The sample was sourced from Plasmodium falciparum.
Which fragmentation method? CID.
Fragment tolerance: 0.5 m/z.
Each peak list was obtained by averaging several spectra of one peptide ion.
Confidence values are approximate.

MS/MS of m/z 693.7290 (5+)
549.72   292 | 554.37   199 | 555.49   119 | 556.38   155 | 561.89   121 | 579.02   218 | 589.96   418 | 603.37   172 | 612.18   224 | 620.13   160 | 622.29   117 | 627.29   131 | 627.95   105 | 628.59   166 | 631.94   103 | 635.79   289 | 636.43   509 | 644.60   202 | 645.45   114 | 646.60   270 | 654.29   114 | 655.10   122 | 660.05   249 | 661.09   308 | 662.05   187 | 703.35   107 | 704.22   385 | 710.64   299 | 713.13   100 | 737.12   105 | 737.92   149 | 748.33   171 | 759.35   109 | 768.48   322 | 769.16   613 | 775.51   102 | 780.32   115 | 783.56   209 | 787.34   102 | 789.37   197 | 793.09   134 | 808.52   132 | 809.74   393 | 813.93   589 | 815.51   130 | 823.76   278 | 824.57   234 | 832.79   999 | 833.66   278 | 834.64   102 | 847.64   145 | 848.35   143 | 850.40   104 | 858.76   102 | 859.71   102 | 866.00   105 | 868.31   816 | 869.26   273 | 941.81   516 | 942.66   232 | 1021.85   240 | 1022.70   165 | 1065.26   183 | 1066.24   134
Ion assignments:
589.96 → y10++
768.48 → y13++ +EDI
868.31 → y15++ +AQ
941.81 → y16++ +F
1065.26 → y18++ +SC[Carbamidomethyl]
866.00 → b15++
Proposed peptide: LTAMATHSES[Phospho]NLSC[Carbamidomethyl]FAQEDIAIC[Carbamidomethyl]RPHLAIK
Est. probability: 0.25
Alternatives: LTAMATHS[Phospho]ESNLSC[Carbamidomethyl]FAQEDIAIC[Carbamidomethyl]RPHLAIK, probability 0.20; LTAMAT[Phospho]HSESNLSC[Carbamidomethyl]FAQEDIAIC[Carbamidomethyl]RPHLAIK, probability 0.20; LT[Phospho]AMATHSESNLSC[Carbamidomethyl]FAQEDIAIC[Carbamidomethyl]RPHLAIK, probability 0.15
Localization is not certain.